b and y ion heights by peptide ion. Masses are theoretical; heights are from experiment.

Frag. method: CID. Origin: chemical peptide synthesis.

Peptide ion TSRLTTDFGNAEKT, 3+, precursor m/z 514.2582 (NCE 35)
```text
173.10: 5 "b3²⁺"
189.09: 22 "b2"
189.11: 22 "y3²⁺"
224.62: 1 "y4²⁺"
229.64: 1 "b4²⁺"
248.16: 164 "y2"
280.16: 58 "b5²⁺"
281.65: 90 "y5²⁺"
310.16: 77 "y6²⁺"
330.69: 59 "b6²⁺"
345.19: 27 "b3"
377.20: 243 "y3"
383.69: 421 "y7²⁺"
388.20: 617 "b7²⁺"
441.20: 187 "y8²⁺"
448.24: 767 "y4"
458.27: 65 "b4"
461.74: 690 "b8²⁺"
490.25: 265 "b9²⁺"
491.73: 140 "y9²⁺"
542.25: 23 "y10²⁺"
547.27: 213 "b10²⁺"
559.32: 187 "b5"
562.28: 375 "y5"
582.79: 556 "b11²⁺"
598.79: 12 "y11²⁺"
619.30: 921 "y6"
647.31: 604 "b12²⁺"
660.37: 240 "b6"
676.84: 104 "y12²⁺"
711.35: 999 "b13²⁺"
720.36: 68 "y13²⁺"
766.37: 298 "y7"
775.39: 487 "b7"
881.40: 86 "y8"
922.46: 121 "b8"
979.48: 70 "b9"
982.45: 34 "y9"
1083.50: 1 "y10"
1093.53: 14 "b10"
1164.56: 19 "b11"
1293.61: 109 "b12"
```

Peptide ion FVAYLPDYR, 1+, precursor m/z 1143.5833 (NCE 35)
```text
338.18: 999 "y2"
453.21: 27 "y3"
481.24: 60 "b4"
550.26: 157 "y4"
594.33: 56 "b5"
663.35: 26 "y5"
691.38: 16 "b6"
806.41: 59 "b7"
826.41: 111 "y6"
897.45: 83 "y7"
969.47: 72 "b8"
996.51: 43 "y8"
```

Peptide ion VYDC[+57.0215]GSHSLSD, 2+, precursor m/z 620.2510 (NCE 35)
```text
221.08: 268 "y2"
263.14: 154 "b2"
334.16: 12 "y3"
351.66: 2 "y7²⁺"
378.17: 99 "b3"
410.16: 6 "b7²⁺"
421.19: 27 "y4"
453.67: 24 "b8²⁺"
489.19: 42 "y9²⁺"
510.22: 151 "b9²⁺"
538.20: 64 "b4"
553.73: 581 "b10²⁺"
558.25: 78 "y5"
570.72: 180 "y10²⁺"
595.22: 32 "b5"
645.28: 42 "y6"
682.25: 30 "b6"
702.31: 167 "y7"
819.31: 74 "b7"
862.34: 213 "y8"
906.34: 78 "b8"
977.36: 867 "y9"
1019.43: 999 "b9"
1106.46: 56 "b10"
1140.43: 54 "y10"
```

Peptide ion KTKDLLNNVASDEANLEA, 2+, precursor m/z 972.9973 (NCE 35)
```text
332.18: 11 "y3"
358.24: 30 "b3"
446.22: 23 "y4"
473.27: 42 "b4"
517.26: 37 "y5"
549.32: 21 "b10²⁺"
586.36: 63 "b5"
646.30: 47 "y6"
650.35: 20 "b12²⁺"
699.44: 185 "b6"
750.39: 51 "b14²⁺"
761.33: 27 "y7"
807.41: 228 "b15²⁺"
813.48: 226 "b7"
848.36: 67 "y8"
858.43: 55 "y16²⁺"
863.95: 349 "b16²⁺"
919.40: 515 "y9"
927.53: 258 "b8"
928.47: 999 "b17²⁺"
1018.47: 35 "y10"
1026.59: 385 "b9"
1097.63: 280 "b10"
1132.51: 40 "y11"
1184.66: 72 "b11"
1246.55: 54 "y12"
1299.69: 250 "b12"
1359.64: 29 "y13"
1428.73: 96 "b13"
1472.72: 49 "y14"
1499.77: 78 "b14"
1587.75: 7 "y15"
1613.81: 19 "b15"
1715.84: 12 "y16"
1726.90: 8 "b16"
1816.89: 10 "y17"
```

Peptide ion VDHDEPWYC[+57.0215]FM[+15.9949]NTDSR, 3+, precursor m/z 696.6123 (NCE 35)
```text
215.10: 18 "b2"
234.10: 31 "b4²⁺"
262.15: 329 "y2"
347.15: 15 "b6²⁺"
352.16: 14 "b3"
370.16: 143 "y6²⁺"
377.18: 210 "y3"
440.19: 217 "b7²⁺"
443.69: 338 "y7²⁺"
467.19: 100 "b4"
478.23: 262 "y4"
521.72: 819 "b8²⁺"
523.71: 765 "y8²⁺"
592.27: 669 "y5"
596.23: 633 "b5"
601.73: 960 "b9²⁺"
605.24: 999 "y9²⁺"
675.27: 464 "b10²⁺"
739.30: 842 "y6"
746.80: 759 "y11²⁺"
748.78: 740 "b11²⁺"
805.81: 289 "b12²⁺"
811.32: 566 "y12²⁺"
856.33: 295 "b13²⁺"
879.36: 644 "b7"
886.37: 711 "y7"
913.84: 553 "b14²⁺"
937.37: 73 "y14²⁺"
957.36: 117 "b15²⁺"
1042.43: 550 "b8"
1046.40: 503 "y8"
1202.46: 199 "b9"
1209.47: 99 "y9"
1349.53: 36 "b10"
1496.56: 4 "b11"
```

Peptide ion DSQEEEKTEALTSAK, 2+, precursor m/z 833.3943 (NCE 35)
```text
305.18: 87 "y3"
331.12: 21 "b3"
406.23: 159 "y4"
410.72: 6 "y8²⁺"
423.68: 5 "b7²⁺"
460.17: 67 "b4"
474.20: 20 "b8²⁺"
474.77: 20 "y9²⁺"
519.31: 98 "y5"
538.72: 1 "b9²⁺"
539.29: 20 "y10²⁺"
574.24: 29 "b10²⁺"
589.21: 63 "b5"
590.35: 215 "y6"
603.81: 31 "y11²⁺"
630.78: 22 "b11²⁺"
668.34: 87 "y12²⁺"
718.25: 114 "b6"
719.39: 171 "y7"
724.82: 31 "b13²⁺"
732.36: 68 "y13²⁺"
760.34: 3 "b14²⁺"
775.88: 999 "y14²⁺"
820.44: 474 "y8"
846.35: 21 "b7"
947.40: 89 "b8"
948.54: 428 "y9"
1076.44: 94 "b9"
1077.58: 394 "y10"
1147.47: 80 "b10"
1206.62: 301 "y11"
1260.56: 87 "b11"
1335.66: 162 "y12"
1361.61: 48 "b12"
1448.64: 18 "b13"
1463.72: 8 "y13"
1519.68: 32 "b14"
```

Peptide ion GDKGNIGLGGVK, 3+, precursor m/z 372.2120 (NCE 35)
```text
147.11: 18 "y1"
152.10: 1 "y3²⁺"
173.06: 24 "b2"
180.62: 15 "y4²⁺"
237.16: 125 "y5²⁺"
246.18: 12 "y2"
265.67: 213 "y6²⁺"
293.15: 277 "b6²⁺"
301.15: 30 "b3"
303.20: 98 "y3"
321.66: 345 "b7²⁺"
322.21: 345 "y7²⁺"
358.17: 39 "b4"
360.22: 999 "y4"
378.21: 71 "b8²⁺"
379.23: 8 "y8²⁺"
406.72: 46 "b9²⁺"
407.74: 31 "y9²⁺"
435.23: 12 "b10²⁺"
471.79: 70 "y10²⁺"
472.22: 174 "b5"
473.31: 518 "y5"
484.76: 19 "b11²⁺"
529.30: 87 "y11²⁺"
530.33: 750 "y6"
585.30: 159 "b6"
642.32: 176 "b7"
643.41: 70 "y7"
755.40: 2 "b8"
757.46: 1 "y8"
869.45: 1 "b10"
```

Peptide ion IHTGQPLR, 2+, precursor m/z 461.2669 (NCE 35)
```text
175.12: 29 "y1"
205.11: 5 "b4²⁺"
251.15: 440 "b2"
257.16: 4 "y4²⁺"
269.14: 4 "b5²⁺"
288.20: 999 "y2"
317.67: 6 "b6²⁺"
336.20: 3 "y6²⁺"
352.20: 104 "b3"
374.21: 7 "b7²⁺"
385.26: 64 "y3"
404.72: 242 "y7²⁺"
409.22: 12 "b4"
513.31: 22 "y4"
537.28: 40 "b5"
570.34: 212 "y5"
634.33: 222 "b6"
671.38: 764 "y6"
747.41: 16 "b7"
808.44: 6 "y7"
```

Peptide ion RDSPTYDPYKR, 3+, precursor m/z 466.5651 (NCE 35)
```text
152.11: 1 "y2²⁺"
175.12: 90 "y1"
180.09: 1 "b3²⁺"
228.61: 6 "b4²⁺"
272.14: 43 "b2"
279.14: 119 "b5²⁺"
282.17: 999 "y4²⁺"
303.21: 77 "y2"
339.68: 98 "y5²⁺"
359.17: 95 "b3"
418.18: 12 "b7²⁺"
421.21: 81 "y6²⁺"
456.22: 6 "b4"
466.28: 1 "y3"
466.71: 1 "b8²⁺"
471.74: 2 "y7²⁺"
520.26: 13 "y8²⁺"
548.24: 1 "b9²⁺"
557.27: 418 "b5"
563.33: 701 "y4"
612.29: 5 "b10²⁺"
621.29: 25 "y10²⁺"
678.36: 154 "y5"
720.33: 115 "b6"
835.36: 388 "b7"
841.42: 65 "y6"
932.41: 2 "b8"
942.47: 8 "y7"
1039.52: 2 "y8"
1095.47: 9 "b9"
1126.55: 1 "y9"
1223.57: 1 "b10"
```

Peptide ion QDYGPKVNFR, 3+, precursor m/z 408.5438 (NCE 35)
```text
175.12: 86 "y1"
218.62: 29 "y3²⁺"
244.09: 135 "b2"
268.15: 76 "y4²⁺"
322.19: 170 "y2"
332.20: 123 "y5²⁺"
345.17: 73 "b6²⁺"
380.73: 999 "y6²⁺"
394.70: 94 "b7²⁺"
409.24: 41 "y7²⁺"
436.23: 706 "y3"
451.72: 27 "b8²⁺"
464.18: 30 "b4"
490.77: 719 "y8²⁺"
525.26: 30 "b9²⁺"
535.30: 402 "y4"
548.28: 301 "y9²⁺"
561.23: 55 "b5"
663.39: 69 "y5"
689.33: 18 "b6"
760.45: 18 "y6"
817.47: 2 "y7"
```

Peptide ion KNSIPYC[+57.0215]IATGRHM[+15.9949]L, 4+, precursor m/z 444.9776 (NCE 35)
```text
132.10: 14 "y1"
191.44: 1 "y4³⁺"
222.13: 28 "b4²⁺"
243.15: 64 "b2"
244.13: 15 "y6³⁺"
270.66: 81 "b5²⁺"
279.14: 17 "y2"
305.50: 27 "y8³⁺"
315.16: 29 "y5²⁺"
330.18: 63 "b3"
352.19: 47 "b6²⁺"
358.84: 198 "y9³⁺"
365.69: 54 "y6²⁺"
401.21: 265 "y7²⁺"
413.20: 27 "y10³⁺"
416.20: 24 "y3"
432.21: 175 "b7²⁺"
443.26: 1 "b4"
454.57: 3 "b12³⁺"
457.75: 418 "y8²⁺"
483.24: 15 "y12³⁺"
488.75: 22 "b8²⁺"
500.26: 10 "b13³⁺"
512.26: 4 "y13³⁺"
524.27: 8 "b9²⁺"
537.76: 999 "y9²⁺"
540.31: 193 "b5"
572.30: 5 "y4"
603.30: 35 "b11²⁺"
619.29: 233 "y10²⁺"
629.32: 28 "y5"
667.82: 268 "y11²⁺"
681.35: 1 "b12²⁺"
703.38: 54 "b6"
724.36: 3 "y12²⁺"
730.37: 20 "y6"
801.40: 14 "y7"
863.41: 12 "b7"
914.49: 1 "y8"
1074.52: 1 "y9"
```